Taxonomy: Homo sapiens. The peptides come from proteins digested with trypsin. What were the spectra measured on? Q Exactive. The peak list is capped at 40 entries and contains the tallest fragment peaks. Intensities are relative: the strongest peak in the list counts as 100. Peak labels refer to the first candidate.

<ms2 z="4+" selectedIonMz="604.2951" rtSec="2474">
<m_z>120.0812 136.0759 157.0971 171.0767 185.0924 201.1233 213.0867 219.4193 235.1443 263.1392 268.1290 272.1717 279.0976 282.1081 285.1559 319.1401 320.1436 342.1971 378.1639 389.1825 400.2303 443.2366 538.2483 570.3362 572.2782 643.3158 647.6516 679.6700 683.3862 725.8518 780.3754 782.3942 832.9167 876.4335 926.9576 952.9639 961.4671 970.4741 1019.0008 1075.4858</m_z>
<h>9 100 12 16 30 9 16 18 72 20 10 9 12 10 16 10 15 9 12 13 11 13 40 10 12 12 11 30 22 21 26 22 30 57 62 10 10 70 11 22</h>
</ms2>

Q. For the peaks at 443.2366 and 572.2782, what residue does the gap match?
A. Difference 129.0416, in line with glutamate (E) (residue mass 129.0426).

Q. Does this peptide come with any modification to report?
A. No, nothing to report.

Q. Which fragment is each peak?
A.
y2 +PR 272.1717
y4 +GN 443.2366
y5 +E 572.2782
y6 +A 643.3158
y7 +H 780.3754
y12 2+ 725.8518
y13 2+ +L 782.3942
y14 2+ +T 832.9167
y15 2+ +S 876.4335
y16 2+ +T 926.9576
y17 2+ +S 970.4741
y18 2+ +P 1019.0008
y18 3+ 679.6700
b2 +VY 263.1392
b3 +D 378.1639
y17-H2O 2+ 961.4671
a2 235.1443
internal PS-CO 157.0971
internal PS 185.0924
internal DP 213.0867
internal YD 279.0976
imm Y 136.0759

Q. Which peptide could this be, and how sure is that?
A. VYDPSTSTLNVRWDHAEGNPR (0.99)

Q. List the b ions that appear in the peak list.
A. b2 and b3.

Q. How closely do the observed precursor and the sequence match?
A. Taking 604.2925 as the calculated m/z, the error equals +4.2 ppm.